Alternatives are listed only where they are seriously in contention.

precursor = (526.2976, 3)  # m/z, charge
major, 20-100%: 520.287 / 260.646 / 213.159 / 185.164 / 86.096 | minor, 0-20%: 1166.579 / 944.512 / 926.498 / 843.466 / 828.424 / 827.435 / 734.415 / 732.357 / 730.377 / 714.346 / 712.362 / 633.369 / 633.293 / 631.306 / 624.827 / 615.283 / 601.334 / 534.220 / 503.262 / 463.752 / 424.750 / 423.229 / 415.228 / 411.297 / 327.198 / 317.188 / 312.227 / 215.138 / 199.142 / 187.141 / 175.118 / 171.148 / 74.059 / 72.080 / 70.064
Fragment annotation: y1 175.118, y3 423.229, y4 520.287, y4++ 260.646, y5 633.369, y5++ 317.188, y6 734.415, y10 1166.579, b2 213.159, b3 312.227, b4 411.297, b6 601.334, b7 730.377, b8 843.466, b9 944.512, y4-NH3 503.262, b7-H2O 712.362, b9-H2O 926.498, a2 185.164, VV-CO internal 171.148, LT-CO internal 187.141, VV internal 199.142, LT internal 215.138, P immonium 70.064, V immonium 72.080, T immonium 74.059, L/I immonium 86.096
Peptide matches:
1. VLVVCSELTIPTFR, probability 0.99
Modified residues: none
Formula: C72H121N17O20S
Calculated mass: 1575.8695 Da
Precursor mass error: +1.0 ppm
Bonds covered: 10 of 13
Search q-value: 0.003
Order taken from the database: V1-L2, C5-S6, T12-F13

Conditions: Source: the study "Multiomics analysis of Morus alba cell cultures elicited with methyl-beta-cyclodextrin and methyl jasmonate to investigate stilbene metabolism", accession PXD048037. Sample source (organism): Morus alba. Conditions of this sample: material: suspension culture cells; extract: total protein, phenol extraction, tryptic digest. The peptides come from proteins digested with trypsin. The instrument in this experiment was 6550 iFunnel Q-TOF LC/MS; ions were fragmented by CID.